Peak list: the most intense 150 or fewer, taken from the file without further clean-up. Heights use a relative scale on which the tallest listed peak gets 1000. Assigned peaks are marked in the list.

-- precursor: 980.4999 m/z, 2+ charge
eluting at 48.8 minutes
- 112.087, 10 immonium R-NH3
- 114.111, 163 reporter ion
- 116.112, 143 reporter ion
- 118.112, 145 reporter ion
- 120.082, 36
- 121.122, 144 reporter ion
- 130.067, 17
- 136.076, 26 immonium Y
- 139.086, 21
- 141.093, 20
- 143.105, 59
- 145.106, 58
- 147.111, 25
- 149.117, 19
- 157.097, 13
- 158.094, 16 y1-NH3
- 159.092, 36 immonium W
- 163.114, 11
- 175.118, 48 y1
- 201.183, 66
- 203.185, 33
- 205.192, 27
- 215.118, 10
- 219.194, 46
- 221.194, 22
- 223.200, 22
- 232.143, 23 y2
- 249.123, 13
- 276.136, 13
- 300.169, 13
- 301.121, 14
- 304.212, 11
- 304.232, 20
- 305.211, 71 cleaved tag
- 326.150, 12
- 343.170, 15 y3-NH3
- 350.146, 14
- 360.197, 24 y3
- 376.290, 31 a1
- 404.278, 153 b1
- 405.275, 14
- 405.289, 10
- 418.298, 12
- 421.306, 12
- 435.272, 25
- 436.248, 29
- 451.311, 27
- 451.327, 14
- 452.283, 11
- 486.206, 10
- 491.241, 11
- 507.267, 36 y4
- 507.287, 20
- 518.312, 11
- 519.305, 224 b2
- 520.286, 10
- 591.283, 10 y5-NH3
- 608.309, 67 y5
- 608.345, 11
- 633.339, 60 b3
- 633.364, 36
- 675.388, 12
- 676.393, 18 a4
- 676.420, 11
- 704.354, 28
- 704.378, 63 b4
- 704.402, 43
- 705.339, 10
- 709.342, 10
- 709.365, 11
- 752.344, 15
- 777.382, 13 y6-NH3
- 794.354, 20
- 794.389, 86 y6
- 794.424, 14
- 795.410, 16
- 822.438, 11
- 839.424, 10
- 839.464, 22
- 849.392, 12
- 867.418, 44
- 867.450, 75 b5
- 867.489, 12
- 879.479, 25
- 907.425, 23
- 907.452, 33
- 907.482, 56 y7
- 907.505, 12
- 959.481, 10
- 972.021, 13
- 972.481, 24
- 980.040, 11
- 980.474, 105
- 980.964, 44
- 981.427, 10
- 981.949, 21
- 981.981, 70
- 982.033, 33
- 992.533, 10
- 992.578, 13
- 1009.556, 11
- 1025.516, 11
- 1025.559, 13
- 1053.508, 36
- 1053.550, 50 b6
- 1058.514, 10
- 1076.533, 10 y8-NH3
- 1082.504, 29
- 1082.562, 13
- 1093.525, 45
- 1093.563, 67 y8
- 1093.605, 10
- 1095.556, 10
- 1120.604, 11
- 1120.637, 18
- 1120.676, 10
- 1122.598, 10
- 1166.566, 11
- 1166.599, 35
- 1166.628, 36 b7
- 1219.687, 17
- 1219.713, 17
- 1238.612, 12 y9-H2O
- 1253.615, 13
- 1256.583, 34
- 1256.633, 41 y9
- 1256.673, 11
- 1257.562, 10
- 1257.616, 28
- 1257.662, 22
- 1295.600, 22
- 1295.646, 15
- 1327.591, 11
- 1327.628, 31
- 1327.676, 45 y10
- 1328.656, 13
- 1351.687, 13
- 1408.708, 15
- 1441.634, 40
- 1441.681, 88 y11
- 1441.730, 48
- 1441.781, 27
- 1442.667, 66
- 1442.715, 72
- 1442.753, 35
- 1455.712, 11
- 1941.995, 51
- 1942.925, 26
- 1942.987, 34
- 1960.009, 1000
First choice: [iTRAQ8plex]-VDNAYWLWTFQGR (99%)
Mods: an iTRAQ 8-plex tag on the N-terminus
Chemical formula: C86[13C]7H130N23[15N]O23
Mass error: -4.8 ppm
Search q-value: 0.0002
Source protein: Eukaryotic translation initiation factor 3 subunit B (EIF3B, A0ABI7W587)
Residues: 672-684
Residues the ladder does not order: none

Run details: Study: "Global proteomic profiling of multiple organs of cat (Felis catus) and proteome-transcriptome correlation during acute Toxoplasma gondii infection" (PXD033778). The sample comes from Felis catus. Recorded for this sample: time: 7 days post-infection. Proteins were subjected to digestion with trypsin. Instrument | TripleTOF 5600.